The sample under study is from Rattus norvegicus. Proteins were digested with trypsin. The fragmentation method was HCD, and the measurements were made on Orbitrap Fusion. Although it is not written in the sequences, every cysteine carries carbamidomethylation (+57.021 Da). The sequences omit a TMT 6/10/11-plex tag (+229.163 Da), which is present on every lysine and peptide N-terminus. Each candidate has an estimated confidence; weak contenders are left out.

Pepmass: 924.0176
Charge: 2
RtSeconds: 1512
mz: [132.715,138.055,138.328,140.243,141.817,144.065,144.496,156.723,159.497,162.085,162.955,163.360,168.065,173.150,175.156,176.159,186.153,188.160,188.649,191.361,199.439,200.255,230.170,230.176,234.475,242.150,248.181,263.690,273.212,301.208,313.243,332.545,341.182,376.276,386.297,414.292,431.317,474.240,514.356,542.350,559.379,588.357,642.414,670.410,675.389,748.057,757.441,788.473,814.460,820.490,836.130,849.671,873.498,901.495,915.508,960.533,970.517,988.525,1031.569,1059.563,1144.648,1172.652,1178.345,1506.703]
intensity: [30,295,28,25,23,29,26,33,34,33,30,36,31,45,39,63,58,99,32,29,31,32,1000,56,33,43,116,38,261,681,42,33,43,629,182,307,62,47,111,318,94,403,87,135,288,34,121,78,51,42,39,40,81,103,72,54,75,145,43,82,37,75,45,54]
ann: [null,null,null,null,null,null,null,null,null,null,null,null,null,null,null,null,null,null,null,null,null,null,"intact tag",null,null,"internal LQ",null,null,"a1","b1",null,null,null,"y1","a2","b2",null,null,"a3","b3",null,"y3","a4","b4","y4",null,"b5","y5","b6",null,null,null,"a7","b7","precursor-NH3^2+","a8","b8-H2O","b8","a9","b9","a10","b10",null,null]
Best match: ALQQSGSSALSPDK, 99%
PTMs: only the fixed ones; Precursor mass error: +0.2 ppm; Matched intensity: 74%; Bonds covered: 12 of 13; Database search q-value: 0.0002; From protein: Angiotensin-converting enzyme 2 (Ace2, Q5EGZ1); Location: 99-112; Taxon: Rattus norvegicus; Observed mass: 1846.021 Da; Residues whose order the peaks leave open: P12-D13